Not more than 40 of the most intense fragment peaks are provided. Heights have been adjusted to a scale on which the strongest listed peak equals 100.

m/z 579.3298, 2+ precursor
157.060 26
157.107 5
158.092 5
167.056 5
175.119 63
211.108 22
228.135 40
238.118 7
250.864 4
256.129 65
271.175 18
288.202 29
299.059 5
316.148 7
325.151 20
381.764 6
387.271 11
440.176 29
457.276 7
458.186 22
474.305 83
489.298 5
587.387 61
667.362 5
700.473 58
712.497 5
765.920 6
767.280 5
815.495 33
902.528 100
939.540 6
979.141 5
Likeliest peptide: [Formyl]-QVSDLISVLR
Confidence: good, 90%
Mods: formylation on the N-terminus
Elemental formula: C50H88N14O17
Intensity explained: 90%
Bond coverage: 9 of 9
Protein: Probable ATP-dependent RNA helicase DDX5 (Ddx5, Q61656)
Residues: 452-461
Organism: Mus musculus
Residues whose order the peaks leave open: none
Annotation: 902.528 = y8, 474.305 = y4, 256.129 = b2, 175.119 = y1, 587.387 = y5, 700.473 = y6, 228.135 = a2, 815.495 = y7, 288.202 = y2, 440.176 = b4-H2O, 157.060 = b1, 458.186 = b4, 325.151 = b3-H2O, 271.175 = y2-NH3, 387.271 = y3, 316.148 = int SDL, 238.118 = b2-H2O, 457.276 = y4-NH3, 158.092 = y1-NH3, 157.107 = y1-H2O

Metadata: Taxon: Mus musculus. The proteins were cleaved with trypsin. For these measurements the instrument was Q Exactive and fragmentation was done by HCD.